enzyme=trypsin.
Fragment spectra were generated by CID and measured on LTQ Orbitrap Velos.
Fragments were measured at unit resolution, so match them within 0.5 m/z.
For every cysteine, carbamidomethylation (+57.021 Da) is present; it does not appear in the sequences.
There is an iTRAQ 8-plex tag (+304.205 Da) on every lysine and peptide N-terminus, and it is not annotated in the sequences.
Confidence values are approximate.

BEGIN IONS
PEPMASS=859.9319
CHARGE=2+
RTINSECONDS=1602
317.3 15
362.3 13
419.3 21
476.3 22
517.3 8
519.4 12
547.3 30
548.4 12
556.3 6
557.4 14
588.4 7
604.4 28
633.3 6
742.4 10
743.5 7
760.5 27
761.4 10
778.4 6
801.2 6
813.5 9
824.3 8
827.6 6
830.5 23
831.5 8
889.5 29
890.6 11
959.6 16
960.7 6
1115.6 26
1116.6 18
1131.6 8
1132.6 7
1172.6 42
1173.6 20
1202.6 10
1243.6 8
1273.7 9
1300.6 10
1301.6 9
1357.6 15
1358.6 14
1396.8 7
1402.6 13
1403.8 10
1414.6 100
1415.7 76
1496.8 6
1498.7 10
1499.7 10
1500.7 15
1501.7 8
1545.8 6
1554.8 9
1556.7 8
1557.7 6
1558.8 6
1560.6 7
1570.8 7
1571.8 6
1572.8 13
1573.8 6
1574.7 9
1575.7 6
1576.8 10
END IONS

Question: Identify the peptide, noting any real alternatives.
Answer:
1) GGGAGPEETAAAEAAR (near certain, 99%)

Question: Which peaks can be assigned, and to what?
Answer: 1172.6 = y12+, 547.3 = b4+, 889.5 = y9+, 604.4 = b5+, 760.5 = y8+, 1115.6 = y11+, 830.5 = b7+, 476.3 = b3+, 419.3 = b2+, 1173.6 = y12+ iso1, 1116.6 = y11+ iso1, 959.6 = b8+, 1357.6 = y15+, 317.3 = y3+, 1358.6 = y15+ iso1, 362.3 = b1+, 1402.6 = b13+, 519.4 = a4+, 548.4 = b4+ iso1, 890.6 = y9+ iso1, 1202.6 = b11+, 761.4 = y8+ iso1, 742.4 = y8-H2O+, 1300.6 = y14+, 1403.8 = b13+ iso1, 1273.7 = b12+, 1301.6 = y14+ iso1, 1131.6 = b10+, 517.3 = y5+, 1243.6 = y13+, 831.5 = b7+ iso1, 588.4 = y6+, 1132.6 = b10+ iso1, 960.7 = b8+ iso1

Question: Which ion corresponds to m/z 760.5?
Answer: The peak at m/z 760.5 comes from y8+, that is, the last 8 residues (TAAAEAAR), charge 1+.

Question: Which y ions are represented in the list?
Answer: y3, y5, y6, y8, y9, y11, y12, y13, y14 and y15.